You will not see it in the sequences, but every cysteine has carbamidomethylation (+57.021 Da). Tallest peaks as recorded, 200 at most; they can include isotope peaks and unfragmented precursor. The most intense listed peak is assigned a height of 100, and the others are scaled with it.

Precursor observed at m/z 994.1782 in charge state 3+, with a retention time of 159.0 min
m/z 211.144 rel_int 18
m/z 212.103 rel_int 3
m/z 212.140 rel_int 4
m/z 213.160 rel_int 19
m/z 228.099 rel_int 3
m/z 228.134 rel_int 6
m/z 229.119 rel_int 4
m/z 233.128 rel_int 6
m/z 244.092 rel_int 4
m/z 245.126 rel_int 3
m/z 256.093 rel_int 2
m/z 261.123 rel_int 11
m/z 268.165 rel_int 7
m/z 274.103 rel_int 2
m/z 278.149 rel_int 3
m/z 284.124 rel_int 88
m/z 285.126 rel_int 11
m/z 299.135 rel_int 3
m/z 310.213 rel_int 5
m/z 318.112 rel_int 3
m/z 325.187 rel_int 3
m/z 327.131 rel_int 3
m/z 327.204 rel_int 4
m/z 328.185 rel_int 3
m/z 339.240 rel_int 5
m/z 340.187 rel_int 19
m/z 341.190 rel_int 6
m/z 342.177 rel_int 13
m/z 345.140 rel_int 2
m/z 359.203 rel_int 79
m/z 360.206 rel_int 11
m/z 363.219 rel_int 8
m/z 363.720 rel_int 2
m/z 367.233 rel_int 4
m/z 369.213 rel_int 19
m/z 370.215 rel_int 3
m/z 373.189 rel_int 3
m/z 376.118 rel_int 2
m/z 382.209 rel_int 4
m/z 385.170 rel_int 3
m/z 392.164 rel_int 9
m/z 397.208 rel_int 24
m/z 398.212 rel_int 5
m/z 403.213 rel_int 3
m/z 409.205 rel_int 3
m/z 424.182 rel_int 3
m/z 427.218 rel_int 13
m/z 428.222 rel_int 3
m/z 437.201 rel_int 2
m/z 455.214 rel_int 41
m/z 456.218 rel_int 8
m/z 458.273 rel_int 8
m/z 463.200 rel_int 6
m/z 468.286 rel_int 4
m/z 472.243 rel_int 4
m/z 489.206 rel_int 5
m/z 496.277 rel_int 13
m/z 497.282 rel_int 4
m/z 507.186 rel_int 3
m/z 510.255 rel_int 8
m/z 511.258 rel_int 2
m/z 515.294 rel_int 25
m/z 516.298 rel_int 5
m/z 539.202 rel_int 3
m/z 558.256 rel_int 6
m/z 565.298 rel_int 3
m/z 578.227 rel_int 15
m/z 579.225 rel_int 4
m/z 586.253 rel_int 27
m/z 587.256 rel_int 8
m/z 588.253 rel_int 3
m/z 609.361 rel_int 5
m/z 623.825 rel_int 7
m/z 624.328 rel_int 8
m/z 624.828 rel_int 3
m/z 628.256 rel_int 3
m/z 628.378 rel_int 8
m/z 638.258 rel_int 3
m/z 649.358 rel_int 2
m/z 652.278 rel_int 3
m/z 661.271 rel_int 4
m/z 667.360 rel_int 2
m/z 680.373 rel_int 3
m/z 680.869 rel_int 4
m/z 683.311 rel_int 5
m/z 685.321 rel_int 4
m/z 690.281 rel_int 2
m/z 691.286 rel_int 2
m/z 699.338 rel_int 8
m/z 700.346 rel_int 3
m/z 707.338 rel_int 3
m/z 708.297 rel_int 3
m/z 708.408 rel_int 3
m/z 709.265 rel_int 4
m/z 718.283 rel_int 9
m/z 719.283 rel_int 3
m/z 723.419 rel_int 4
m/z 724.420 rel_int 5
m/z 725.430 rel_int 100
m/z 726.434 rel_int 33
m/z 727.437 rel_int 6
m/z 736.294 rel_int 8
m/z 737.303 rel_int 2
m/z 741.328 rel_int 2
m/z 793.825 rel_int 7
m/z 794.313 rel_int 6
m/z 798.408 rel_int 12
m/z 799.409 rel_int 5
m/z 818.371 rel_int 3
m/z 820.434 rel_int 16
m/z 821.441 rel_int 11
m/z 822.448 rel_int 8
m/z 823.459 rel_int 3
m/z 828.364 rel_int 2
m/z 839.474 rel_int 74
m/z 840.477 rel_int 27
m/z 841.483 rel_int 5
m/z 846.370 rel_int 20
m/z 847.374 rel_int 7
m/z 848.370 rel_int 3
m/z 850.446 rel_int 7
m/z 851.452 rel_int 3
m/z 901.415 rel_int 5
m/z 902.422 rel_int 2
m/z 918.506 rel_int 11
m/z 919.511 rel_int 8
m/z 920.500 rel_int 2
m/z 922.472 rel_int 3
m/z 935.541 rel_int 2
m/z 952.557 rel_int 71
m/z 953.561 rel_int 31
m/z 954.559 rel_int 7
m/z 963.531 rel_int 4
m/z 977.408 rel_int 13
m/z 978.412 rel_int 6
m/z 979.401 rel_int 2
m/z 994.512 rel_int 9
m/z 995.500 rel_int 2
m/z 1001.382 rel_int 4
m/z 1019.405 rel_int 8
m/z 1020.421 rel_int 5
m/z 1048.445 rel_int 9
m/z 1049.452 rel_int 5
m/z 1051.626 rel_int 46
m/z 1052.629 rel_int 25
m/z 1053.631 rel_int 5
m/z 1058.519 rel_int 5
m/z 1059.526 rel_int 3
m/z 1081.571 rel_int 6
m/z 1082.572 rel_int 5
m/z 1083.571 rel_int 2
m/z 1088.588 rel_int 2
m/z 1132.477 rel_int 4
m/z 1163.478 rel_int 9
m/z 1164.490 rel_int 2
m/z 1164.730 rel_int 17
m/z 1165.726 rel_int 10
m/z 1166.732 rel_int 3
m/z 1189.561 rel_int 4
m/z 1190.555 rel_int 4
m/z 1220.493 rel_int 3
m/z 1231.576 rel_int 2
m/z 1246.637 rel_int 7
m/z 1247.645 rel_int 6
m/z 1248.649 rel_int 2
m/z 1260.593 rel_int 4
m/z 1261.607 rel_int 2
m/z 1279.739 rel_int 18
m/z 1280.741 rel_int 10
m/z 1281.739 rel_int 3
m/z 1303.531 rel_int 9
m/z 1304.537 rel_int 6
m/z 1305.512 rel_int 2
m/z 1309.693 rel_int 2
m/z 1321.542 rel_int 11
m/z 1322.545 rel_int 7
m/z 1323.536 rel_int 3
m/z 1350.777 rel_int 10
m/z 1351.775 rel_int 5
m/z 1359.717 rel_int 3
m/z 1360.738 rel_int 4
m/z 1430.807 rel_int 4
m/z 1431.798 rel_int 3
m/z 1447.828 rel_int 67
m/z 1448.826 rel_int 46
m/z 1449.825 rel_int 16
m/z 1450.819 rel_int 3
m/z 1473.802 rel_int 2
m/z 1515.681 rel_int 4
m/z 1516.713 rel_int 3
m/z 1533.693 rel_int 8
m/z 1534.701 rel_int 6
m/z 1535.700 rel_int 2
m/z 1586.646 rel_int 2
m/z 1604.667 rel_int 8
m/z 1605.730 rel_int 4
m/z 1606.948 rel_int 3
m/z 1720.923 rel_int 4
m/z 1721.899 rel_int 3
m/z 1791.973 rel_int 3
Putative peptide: IVPIEDMPYMADGTPADIVLNPLGVPSR
Estimated confidence: 0.99
Mods: none
Molecular formula: C133H214N32O41S2
Calculated mass: 2979.5086 Da
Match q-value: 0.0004
Observed mass: 2979.513 Da
Order taken from the database: I1-V2, I4-D6, P8-Y9, D12-T14, D17-I18, P26-R28
Peak assignments:
211.144 internal PI
212.103 internal NP
213.160 b2+
228.134 internal LN
229.119 internal DI
233.128 internal PY-CO
244.092 internal ADG
245.126 y2-NH3+
256.093 internal DGT-H2O
261.123 internal PY
268.165 internal PLG
274.103 internal DGT
284.124 internal PAD
285.126 internal PAD isotope
310.213 b3+
318.112 internal MAD
325.187 internal LNP
327.204 internal VLN
328.185 internal DIV
340.187 internal PIE
341.190 internal PIE isotope
342.177 y3-NH3+
345.140 internal ADGT
359.203 y3+
360.206 y3+ isotope
363.219 y7++
363.720 y7++ isotope
367.233 internal PLGV
376.118 internal EDM
382.209 internal NPLG
385.170 internal TPAD
392.164 internal MPY
397.208 internal PADI
398.212 internal PADI isotope
455.214 internal PIED
456.218 internal PIED isotope
458.273 y4+
463.200 internal PYMA
496.277 internal PADIV
497.282 internal PADIV isotope
515.294 y5+
516.298 y5+ isotope
578.227 internal PYMAD
579.225 internal PYMAD isotope
586.253 internal PIEDM
587.256 internal PIEDM isotope
609.361 internal PADIVL
628.378 y6+
649.358 b6-H2O+
667.360 b6+
683.311 internal PIEDMP
708.408 y7-NH3+
724.420 y14++
725.430 y7+
726.434 y7+ isotope
727.437 y7+ 2nd isotope
798.408 b7+
799.409 b7+ isotope
839.474 y8+
840.477 y8+ isotope
841.483 y8+ 2nd isotope
952.557 y9+
953.561 y9+ isotope
954.559 y9+ 2nd isotope
1051.626 y10+
1052.629 y10+ isotope
1053.631 y10+ 2nd isotope
1058.519 b9+
1059.526 b9+ isotope
1189.561 b10+
1190.555 b10+ isotope
1260.593 b11+
1261.607 b11+ isotope
1279.739 y12+
1280.741 y12+ isotope
1281.739 y12+ 2nd isotope
1350.777 y13+
1351.775 y13+ isotope
1430.807 y14-NH3+
1447.828 y14+
1448.826 y14+ isotope
1449.825 y14+ 2nd isotope
1450.819 y14+ 3rd isotope
1515.681 b14-H2O+
1533.693 b14+
1534.701 b14+ isotope
1535.700 b14+ 2nd isotope
1720.923 y17+
1791.973 y18+

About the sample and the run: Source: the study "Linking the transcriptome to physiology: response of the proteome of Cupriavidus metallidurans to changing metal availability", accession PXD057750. Sampled organism(s): Cupriavidus metallidurans CH34. The digesting enzyme was trypsin. Peptides were fragmented with HCD and the spectra were recorded on Orbitrap Exploris 480.